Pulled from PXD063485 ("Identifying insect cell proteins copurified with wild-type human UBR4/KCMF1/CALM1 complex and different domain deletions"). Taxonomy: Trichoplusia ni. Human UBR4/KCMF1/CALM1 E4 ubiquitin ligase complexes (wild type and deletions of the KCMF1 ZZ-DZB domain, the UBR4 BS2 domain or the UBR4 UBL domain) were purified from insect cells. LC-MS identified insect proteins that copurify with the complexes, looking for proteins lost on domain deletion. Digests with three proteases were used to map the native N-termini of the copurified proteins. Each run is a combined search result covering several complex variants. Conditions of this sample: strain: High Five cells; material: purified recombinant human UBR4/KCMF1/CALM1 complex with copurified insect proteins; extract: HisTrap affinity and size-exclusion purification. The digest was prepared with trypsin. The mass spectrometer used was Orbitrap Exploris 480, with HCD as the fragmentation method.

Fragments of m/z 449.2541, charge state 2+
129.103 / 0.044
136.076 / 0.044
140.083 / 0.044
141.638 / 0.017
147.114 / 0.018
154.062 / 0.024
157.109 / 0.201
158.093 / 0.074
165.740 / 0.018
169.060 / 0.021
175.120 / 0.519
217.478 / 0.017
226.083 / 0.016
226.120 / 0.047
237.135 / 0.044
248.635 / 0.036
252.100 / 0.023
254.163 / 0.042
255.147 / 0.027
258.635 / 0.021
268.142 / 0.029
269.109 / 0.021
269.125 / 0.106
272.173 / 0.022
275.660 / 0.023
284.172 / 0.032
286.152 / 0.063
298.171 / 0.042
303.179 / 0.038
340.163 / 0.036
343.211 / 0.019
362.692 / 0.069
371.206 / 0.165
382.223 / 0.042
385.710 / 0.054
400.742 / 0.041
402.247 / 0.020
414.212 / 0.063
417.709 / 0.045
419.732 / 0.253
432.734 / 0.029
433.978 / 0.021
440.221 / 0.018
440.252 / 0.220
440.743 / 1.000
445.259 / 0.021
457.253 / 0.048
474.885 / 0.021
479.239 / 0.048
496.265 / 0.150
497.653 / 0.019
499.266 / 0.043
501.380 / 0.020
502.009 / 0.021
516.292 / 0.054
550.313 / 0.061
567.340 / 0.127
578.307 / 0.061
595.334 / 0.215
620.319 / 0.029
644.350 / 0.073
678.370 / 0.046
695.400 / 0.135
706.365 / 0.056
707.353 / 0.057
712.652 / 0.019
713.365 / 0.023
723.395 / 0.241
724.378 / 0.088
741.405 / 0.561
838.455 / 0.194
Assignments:
* 175.120 = y1
* 303.179 = y2
* 402.247 = y3
* 516.292 = y4
* 644.350 = y5
* 741.405 = y6
* 371.206 = y6^2
* 254.163 = b2
* 382.223 = b3
* 496.265 = b4
* 248.635 = b4^2
* 595.334 = b5
* 298.171 = b5^2
* 723.395 = b6
* 157.109 = y1-18
* 158.093 = y1-17
* 286.152 = y2-17
* 499.266 = y4-17
* 724.378 = y6-17
* 362.692 = y6-17^2
* 237.135 = b2-17
* 479.239 = b4-17
* 578.307 = b5-17
* 706.365 = b6-17
* 567.340 = a5
* 695.400 = a6
* 440.252 = precursor-18^2
* 440.743 = precursor-17^2
* 226.120 = internal-PQ
* 340.163 = internal-PQN
Assignment: RPQNVQR
Reliability: 99%
Modifications: none
Elemental formula: C36H64N16O11
Bond coverage: 6 of 6
From protein: 40S ribosomal protein S26 (LOC113503792, A0A7E5WLS0)
Protein's organism: Trichoplusia ni
Neutral mass: 896.494 Da